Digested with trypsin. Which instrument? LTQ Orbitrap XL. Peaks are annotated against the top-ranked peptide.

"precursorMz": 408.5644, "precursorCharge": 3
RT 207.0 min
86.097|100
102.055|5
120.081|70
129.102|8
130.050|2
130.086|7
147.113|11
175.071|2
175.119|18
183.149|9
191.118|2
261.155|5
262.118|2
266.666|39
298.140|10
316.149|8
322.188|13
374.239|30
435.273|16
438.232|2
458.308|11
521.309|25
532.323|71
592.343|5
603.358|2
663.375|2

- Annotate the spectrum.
  y1 +R (175.119) | y2 +F (322.188) | y3 +L (435.273) | y4 +P (532.323) | y4²⁺ (266.666) | y5 +A (603.358) | immonium L/I (86.097) | immonium F (120.081)

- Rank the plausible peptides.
  TTAFSLAPLFR (0.99)
Probable co-eluting peptide: DSILEAAFGGIK, 3+, precursor 407.56. Ions: y1 (147.113) | b3 (316.149) | y4 (374.239) | y5 (521.309) | y6 (592.343)